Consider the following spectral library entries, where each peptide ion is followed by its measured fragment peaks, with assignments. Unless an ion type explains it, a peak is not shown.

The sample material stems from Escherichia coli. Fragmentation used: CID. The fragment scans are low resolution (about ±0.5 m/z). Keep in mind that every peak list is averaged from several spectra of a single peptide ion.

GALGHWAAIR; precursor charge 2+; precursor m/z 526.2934
175.1 | 113 = y1
359.2 | 206 = y3
377.2 | 610 = y6²⁺
406.0 | 389 = y7²⁺
413.2 | 424 = y4-NH3
430.3 | 935 = y4
431.3 | 191 = y4 13C
436.1 | 462 = b5
462.4 | 683 = y8²⁺
497.9 | 214 = y9²⁺
517.5 | 604 = precursor-H2O²⁺
616.2 | 999 = y5
617.3 | 263 = y5 13C
622.3 | 322 = b6
693.4 | 245 = b7
753.4 | 292 = y6
810.5 | 483 = y7
811.5 | 150 = y7 13C
877.4 | 109 = b9
Estimated confidence: confident, 99%

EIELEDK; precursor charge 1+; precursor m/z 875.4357
504.3 | 94 = y4
505.4 | 17 = y4 13C
596.2 | 22 = b5-H2O
633.3 | 37 = y5
746.4 | 38 = y6
747.3 | 14 = y6 13C
857.3 | 999 = precursor-H2O
Estimated confidence: confident, 99%

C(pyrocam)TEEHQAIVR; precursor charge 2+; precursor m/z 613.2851
175.1 | 40 = y1
274.2 | 187 = y2
356.1 | 51 = b3-H2O
362.3 | 341 = y6²⁺
374.0 | 33 = b3
387.3 | 209 = y3
388.3 | 38 = y3 13C
417.9 | 271 = y7-H2O²⁺
426.8 | 94 = y7²⁺
458.3 | 551 = y4
459.3 | 114 = y4 13C
482.4 | 80 = y8-H2O²⁺
568.3 | 72 = y5-H2O
569.4 | 86 = y5-NH3
586.3 | 738 = y5
587.4 | 201 = y5 13C
604.5 | 999 = precursor-H2O²⁺
640.1 | 258 = b5
641.2 | 73 = b5 13C
723.3 | 377 = y6
724.4 | 132 = y6 13C
750.2 | 32 = b6-H2O
768.2 | 323 = b6
769.2 | 105 = b6 13C
839.2 | 251 = b7
840.2 | 90 = b7 13C
852.4 | 62 = y7
952.2 | 242 = b8
953.2 | 101 = b8 13C
1051.2 | 173 = b9
1052.3 | 84 = b9 13C
Estimated confidence: confident, 99%